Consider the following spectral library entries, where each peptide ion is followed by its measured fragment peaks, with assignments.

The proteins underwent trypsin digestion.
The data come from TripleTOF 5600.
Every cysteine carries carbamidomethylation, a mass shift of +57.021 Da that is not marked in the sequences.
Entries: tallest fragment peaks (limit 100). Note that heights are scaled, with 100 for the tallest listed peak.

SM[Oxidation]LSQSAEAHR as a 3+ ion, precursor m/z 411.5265
670.334, 100 (y6)
512.248, 75 (y4)
383.211, 71 (y3)
175.117, 68 (y1)
110.069, 57 (Imm-H)
583.305, 48 (y5)
154.051, 44
218.045, 42
235.071, 42 (b2)
284.156, 38
998.507, 38 (y9)
256.167, 33
348.155, 28 (b3)
137.047, 28
136.035, 24
171.075, 24 (b2-CH4SO)
210.029, 24
798.394, 24 (y7)
153.070, 19
155.114, 19
670.312, 19
494.238, 15 (y4-H2O)
312.169, 14
317.220, 14
391.166, 14
443.212, 14 (y8²⁺)
572.341, 14
573.330, 14
584.286, 14
568.288, 11
885.421, 11 (y8)
533.232, 9
563.239, 9 (b5)
565.298, 9
566.276, 9 (y5-NH3)
721.332, 9 (b7)
727.388, 9
832.372, 9
ID confidence: near certain

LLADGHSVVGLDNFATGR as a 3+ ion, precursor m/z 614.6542
404.224, 100 (y4)
665.342, 80 (y6)
780.365, 69 (y7)
1615.801, 61 (y16)
950.472, 61 (y9)
333.189, 49 (y3)
199.178, 45 (a2)
1615.747, 40
1597.764, 39 (y16-H2O)
551.289, 37 (y5)
763.332, 32 (y7-NH3)
1438.744, 29 (b14)
1824.923, 29
949.526, 27 (b10)
893.468, 26 (y8)
1049.552, 25 (y10)
227.172, 25 (b2)
1148.608, 25 (y11)
1235.655, 25 (y12)
793.439, 24 (b8)
665.318, 24
567.247, 21
892.506, 20
1291.669, 20 (b13)
1291.690, 19
836.409, 19
353.157, 19
648.304, 19 (y6-NH3)
949.491, 17
951.446, 16
450.167, 15
1062.592, 15 (b11)
648.332, 15
1227.609, 14
666.335, 14
694.357, 14 (b7)
1177.637, 14
335.150, 13
1049.582, 13
933.461, 13 (y9-NH3)
232.142, 12 (y2)
779.402, 12
1177.633, 12 (b12)
549.233, 12
282.119, 11 (internal-GHS)
468.182, 11
950.435, 11
1049.521, 11
440.193, 11
864.927, 11 (y17²⁺)
892.459, 11
1411.703, 11 (y14-H2O)
381.166, 10
662.324, 10
1509.795, 10 (b15)
316.169, 10 (y3-NH3)
865.457, 10
496.225, 10
680.328, 10
1032.520, 10 (y10-NH3)
110.071, 10 (Imm-H)
120.079, 10 (Imm-F)
158.090, 10 (y1-NH3)
521.249, 10
892.493, 10 (b9)
1236.628, 10
385.218, 9
1062.633, 9
697.846, 9
1218.605, 9 (y12-NH3)
531.222, 9
551.255, 9
581.267, 9
631.279, 9
791.337, 9
1711.851, 9 (y17-NH3)
775.415, 8 (b8-H2O)
387.206, 8 (y4-NH3)
747.432, 8
215.110, 8 (y2-NH3)
377.147, 8 (internal-DNF)
234.113, 7
264.108, 7 (internal-GHS-H2O)
423.164, 7
915.408, 7
225.101, 7 (internal-HS)
230.077, 7 (internal-DN)
379.137, 7
450.190, 7
607.326, 7 (b6)
631.291, 7
676.336, 7 (b7-H2O)
723.345, 7
765.427, 7 (a8)
595.286, 7
763.373, 6
808.426, 6
462.242, 6
478.206, 6
517.803, 6
ID confidence: near certain

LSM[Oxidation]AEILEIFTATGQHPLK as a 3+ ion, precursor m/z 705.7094
1767.967, 100 (y16)
952.520, 67 (y9)
780.440, 53 (y7)
1099.569, 49
851.479, 44 (y8)
1099.596, 43 (y10)
679.395, 42 (y6)
903.452, 39 (b8)
357.250, 38 (y3)
120.079, 28 (Imm-F)
1696.931, 26 (y15)
661.325, 25 (b6)
548.227, 25
780.417, 25
958.016, 23 (y17²⁺)
494.309, 23 (y4)
1212.691, 23 (y11)
851.446, 23
548.246, 23 (b5)
957.990, 22
356.216, 20 (internal-EIL)
243.132, 19
330.149, 19 (b3-H2O)
699.704, 17 (precursor-H2O³⁺)
1001.521, 17 (y18²⁺)
1454.780, 17
348.119, 16
1567.869, 16 (y14)
679.364, 16
774.426, 16
1016.530, 15 (b9)
639.341, 15
435.157, 15 (internal-SM[Oxidation]AE)
952.484, 14
952.566, 14
1341.705, 14 (y12)
953.506, 14
643.317, 14 (b6-H2O)
219.077, 13
476.298, 13 (y4-H2O)
348.157, 13 (b3)
703.330, 13
235.074, 13 (internal-SM[Oxidation])
201.121, 13 (b2)
1849.979, 13
314.170, 12 (internal-AEI)
306.114, 12 (internal-SM[Oxidation]A)
1984.033, 12 (y18-H2O)
596.271, 12
772.359, 12
638.999, 12
668.017, 11 (y18³⁺)
885.440, 11 (b8-H2O)
743.352, 11
1323.723, 11 (y12-H2O)
616.296, 11
110.069, 10 (Imm-H)
530.233, 10 (b5-H2O)
568.274, 10
790.378, 10
1212.656, 10
852.493, 10
467.234, 10
235.117, 10
1696.868, 10
839.473, 9
424.197, 9 (internal-TGQH)
1696.975, 9
419.184, 9
231.112, 9
934.512, 9 (y9-H2O)
1081.593, 9 (y10-H2O)
417.145, 9
903.412, 9
173.129, 9 (a2)
495.237, 9
520.237, 9
1454.855, 9
485.265, 9 (internal-EILE)
1409.753, 8
266.149, 8
774.393, 8 (b7)
1016.568, 8
633.337, 8
833.461, 8 (y8-H2O)
461.200, 8
875.473, 8 (y16-H2O²⁺)
958.472, 8
1100.622, 8
857.434, 8
419.200, 8 (b4)
639.320, 8
684.713, 8
344.197, 8
904.435, 8
1454.794, 8 (y13)
215.139, 7
530.216, 7
671.348, 7
816.419, 7
ID confidence: near certain

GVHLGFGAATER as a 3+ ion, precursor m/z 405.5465
476.246, 100 (y4)
110.071, 73 (Imm-H)
120.080, 55 (Imm-F)
276.147, 53 (b3-H2O)
668.346, 47 (b7)
294.156, 41 (b3)
304.164, 37 (y2)
175.121, 28 (y1)
604.310, 25 (y6)
203.106, 22 (y3²⁺)
739.395, 21 (b8)
547.279, 21 (y5)
637.342, 21
458.242, 18 (y4-H2O)
251.157, 17
356.198, 15
287.137, 14 (y2-NH3)
290.160, 14
407.241, 14 (b4)
251.143, 13
226.117, 13
583.316, 13
326.142, 13
639.347, 13
459.226, 12 (y4-NH3)
464.256, 12 (b5)
213.087, 12
739.369, 12
231.103, 12
458.226, 11
101.071, 11 (internal-GA-CO)
158.090, 11 (y1-NH3)
269.125, 11
145.096, 10 (internal-AT-CO)
636.359, 10
637.370, 10
115.087, 10
583.336, 10 (a6)
711.393, 10 (a8)
512.267, 10
322.192, 9
173.093, 9 (internal-AT)
451.227, 9
112.084, 9
453.228, 9
640.363, 9
339.184, 9
259.125, 9
129.065, 9 (internal-GA)
223.158, 9
252.102, 9
323.188, 9
611.339, 9 (b6)
396.199, 8
477.266, 8
625.298, 8
116.073, 8
155.084, 8
338.184, 8
156.081, 8
178.130, 8
308.174, 8 (internal-HLG)
422.217, 8
566.365, 8
555.280, 7
388.191, 7
158.101, 7
129.102, 7 (a2)
547.303, 7
237.133, 7 (internal-VH)
270.121, 7
227.104, 7
379.241, 6
238.630, 6 (y4²⁺)
415.193, 6
696.357, 6
306.151, 6
361.177, 6
370.190, 6
503.283, 6
566.320, 6
592.329, 6
640.323, 6
122.075, 6
352.172, 6
245.135, 6
250.168, 6
509.286, 6
650.358, 6
325.204, 6
102.054, 6 (Imm-E)
498.249, 5
103.053, 5
154.063, 5
181.098, 5
220.120, 5
738.416, 5
490.294, 5
522.279, 5
344.168, 5
ID confidence: near certain

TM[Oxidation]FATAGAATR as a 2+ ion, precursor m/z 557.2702
865.463, 100 (y9)
865.438, 81
249.090, 69 (b2)
647.337, 52 (y7)
647.365, 46
718.394, 43 (y8)
214.055, 42
1113.607, 33
718.372, 31
475.262, 29 (y5)
396.161, 26 (b3)
1095.549, 24
847.441, 20 (y9-H2O)
1049.545, 19
546.305, 17 (y6)
151.062, 14
865.501, 14
157.096, 12
332.165, 12 (b3-CH4SO)
866.422, 12
394.141, 11
347.201, 10 (y3)
150.054, 10
231.082, 10 (b2-H2O)
467.199, 10 (b4)
866.480, 10
286.156, 9
232.064, 8
430.212, 8
475.282, 8
719.352, 7
325.167, 7
369.150, 7
418.224, 7
701.348, 7 (y8-NH3)
821.415, 4
ID confidence: near certain

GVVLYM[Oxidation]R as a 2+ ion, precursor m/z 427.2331
534.307, 100 (y4-CH4SO)
129.102, 89 (a2)
633.378, 65
485.222, 59 (y3)
421.221, 58 (y3-CH4SO)
598.295, 45 (y4)
256.166, 37 (b3)
697.359, 34 (y5)
598.322, 32
175.120, 30 (y1)
136.078, 23 (Imm-Y)
697.393, 23
241.131, 21
185.163, 21
852.552, 17
157.100, 17
249.158, 17
322.085, 16
404.194, 16
485.195, 16
213.162, 14
211.147, 14
216.124, 12
534.271, 11
386.182, 10
258.163, 9
349.191, 9 (y5²⁺)
397.206, 9
421.193, 9
392.125, 8
369.246, 8 (b4)
500.242, 7
507.282, 7
634.369, 7
1015.576, 7
533.313, 5
817.476, 5
ID confidence: near certain